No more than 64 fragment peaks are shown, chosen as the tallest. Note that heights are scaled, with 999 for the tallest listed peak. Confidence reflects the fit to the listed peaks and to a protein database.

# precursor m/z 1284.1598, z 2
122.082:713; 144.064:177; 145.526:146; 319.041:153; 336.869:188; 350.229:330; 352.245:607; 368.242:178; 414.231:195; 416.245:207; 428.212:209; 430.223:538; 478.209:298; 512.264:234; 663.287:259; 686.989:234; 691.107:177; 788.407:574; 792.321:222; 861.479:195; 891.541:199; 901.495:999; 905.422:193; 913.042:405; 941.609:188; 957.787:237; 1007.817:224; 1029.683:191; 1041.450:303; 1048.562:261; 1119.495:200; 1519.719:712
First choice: LYLFNHLFPYQIILENANNCK (prob. 90%)
PTMs: none
Molecular formula: C121H179N29O31S
Error: +0.3 ppm
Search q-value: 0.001
Protein's organism: Paramecium tetraurelia
Measured neutral mass: 2566.305 Da
Residues the ladder does not order: L1-H6, P9-I13, N16-A17, N18-K21
Annotated peaks: internal LENA (428.212) | y4 (478.209) | internal LFNH (512.264) | y6 (663.287) | b6 (788.407) | y7 (792.321) | b7 (901.495) | y8 (905.422) | b8 (1048.562)

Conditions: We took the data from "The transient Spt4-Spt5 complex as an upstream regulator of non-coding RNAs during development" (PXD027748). Sample origin: Paramecium tetraurelia. The protease here was trypsin. Acquired on Q Exactive.